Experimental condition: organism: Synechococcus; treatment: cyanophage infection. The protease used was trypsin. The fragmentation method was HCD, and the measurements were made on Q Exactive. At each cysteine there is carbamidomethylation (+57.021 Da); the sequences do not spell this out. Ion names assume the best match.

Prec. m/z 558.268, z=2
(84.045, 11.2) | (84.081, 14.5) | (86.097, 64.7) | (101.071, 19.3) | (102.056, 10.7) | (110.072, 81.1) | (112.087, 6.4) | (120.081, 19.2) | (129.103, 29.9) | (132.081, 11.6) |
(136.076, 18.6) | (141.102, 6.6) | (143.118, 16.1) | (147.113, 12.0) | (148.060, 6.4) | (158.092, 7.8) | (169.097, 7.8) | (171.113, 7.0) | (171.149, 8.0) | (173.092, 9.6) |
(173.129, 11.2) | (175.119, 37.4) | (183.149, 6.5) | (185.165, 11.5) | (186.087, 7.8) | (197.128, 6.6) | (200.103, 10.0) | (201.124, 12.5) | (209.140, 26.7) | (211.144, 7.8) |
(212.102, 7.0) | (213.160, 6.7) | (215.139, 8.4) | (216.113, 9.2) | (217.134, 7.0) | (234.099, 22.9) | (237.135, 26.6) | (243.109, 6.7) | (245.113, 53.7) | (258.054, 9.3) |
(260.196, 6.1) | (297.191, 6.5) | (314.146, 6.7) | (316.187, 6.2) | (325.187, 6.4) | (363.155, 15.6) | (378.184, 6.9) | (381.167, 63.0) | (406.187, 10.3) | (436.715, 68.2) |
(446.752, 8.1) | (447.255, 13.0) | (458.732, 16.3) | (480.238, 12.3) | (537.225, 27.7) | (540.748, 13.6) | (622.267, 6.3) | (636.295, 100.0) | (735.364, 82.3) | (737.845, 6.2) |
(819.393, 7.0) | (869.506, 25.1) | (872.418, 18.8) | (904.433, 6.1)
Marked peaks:
175.119	y1
406.187	y3
537.225	y4
636.295	y5
735.364	y6
872.418	y7
436.715	y7++
381.167	b3
480.238	b4
158.092	y1-NH3
363.155	b3-H2O
216.113	a2
209.140	int. HV-CO
237.135	int. HV
110.072	imm H
112.087	imm R-NH3
Sequence: GWHVVMACR - 99%
Modified residues: only the fixed ones
Molecular formula: C48H74N16O11S2
Monoisotopic mass: 1114.5164 Da
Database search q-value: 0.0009
Neutral mass: 1114.521 Da
Residues whose order the peaks leave open: G1-W2, A7-C8